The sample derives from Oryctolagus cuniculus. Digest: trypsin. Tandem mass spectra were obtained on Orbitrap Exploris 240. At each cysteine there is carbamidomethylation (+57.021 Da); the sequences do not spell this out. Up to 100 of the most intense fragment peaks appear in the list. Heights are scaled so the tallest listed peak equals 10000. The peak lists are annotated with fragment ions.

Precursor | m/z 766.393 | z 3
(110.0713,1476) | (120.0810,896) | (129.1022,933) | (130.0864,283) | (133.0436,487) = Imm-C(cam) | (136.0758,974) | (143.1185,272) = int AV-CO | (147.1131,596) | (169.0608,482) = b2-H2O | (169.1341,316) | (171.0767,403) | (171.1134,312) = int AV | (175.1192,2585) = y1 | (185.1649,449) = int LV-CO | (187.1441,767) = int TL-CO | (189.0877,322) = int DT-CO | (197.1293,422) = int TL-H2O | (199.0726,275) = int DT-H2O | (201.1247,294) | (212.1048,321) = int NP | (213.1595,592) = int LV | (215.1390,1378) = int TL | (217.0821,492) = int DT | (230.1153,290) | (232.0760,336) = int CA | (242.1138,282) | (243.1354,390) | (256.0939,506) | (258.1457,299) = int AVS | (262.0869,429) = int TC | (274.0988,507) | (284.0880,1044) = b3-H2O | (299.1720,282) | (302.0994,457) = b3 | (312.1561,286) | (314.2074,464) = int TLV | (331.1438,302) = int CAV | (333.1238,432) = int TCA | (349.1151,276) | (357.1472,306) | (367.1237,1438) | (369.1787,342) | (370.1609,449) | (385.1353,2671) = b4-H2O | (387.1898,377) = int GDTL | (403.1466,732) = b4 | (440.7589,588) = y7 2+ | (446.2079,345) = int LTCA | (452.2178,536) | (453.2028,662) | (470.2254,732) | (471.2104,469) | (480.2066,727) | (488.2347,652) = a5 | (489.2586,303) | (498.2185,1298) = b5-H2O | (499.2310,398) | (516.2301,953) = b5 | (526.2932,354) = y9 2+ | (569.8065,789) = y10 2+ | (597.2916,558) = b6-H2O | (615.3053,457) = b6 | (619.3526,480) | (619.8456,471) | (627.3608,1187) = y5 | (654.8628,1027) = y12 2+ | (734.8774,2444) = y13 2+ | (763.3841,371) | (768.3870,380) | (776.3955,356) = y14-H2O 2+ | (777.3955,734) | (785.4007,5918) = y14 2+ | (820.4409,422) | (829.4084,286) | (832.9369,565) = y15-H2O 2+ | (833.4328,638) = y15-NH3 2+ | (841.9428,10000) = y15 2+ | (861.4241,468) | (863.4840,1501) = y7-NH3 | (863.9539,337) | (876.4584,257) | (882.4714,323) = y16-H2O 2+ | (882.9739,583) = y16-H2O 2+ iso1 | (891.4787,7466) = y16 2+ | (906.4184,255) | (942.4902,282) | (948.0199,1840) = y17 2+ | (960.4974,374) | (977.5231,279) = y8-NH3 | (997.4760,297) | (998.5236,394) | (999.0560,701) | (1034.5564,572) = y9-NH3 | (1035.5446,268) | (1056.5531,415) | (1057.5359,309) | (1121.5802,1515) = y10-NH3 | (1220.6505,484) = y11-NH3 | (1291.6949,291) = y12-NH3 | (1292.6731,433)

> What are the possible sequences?
* EGDTLVLTCAVSGNPRPNQIR (very high)

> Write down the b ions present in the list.
b3, b4, b5 and b6.

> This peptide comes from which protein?
Cell adhesion molecule 4 (CADM4, A0A5F9DC67), residues 230 to 250.

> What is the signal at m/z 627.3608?
The signal at m/z 627.3608 is annotated y5: the last 5 residues (PNQIR), charge 1+.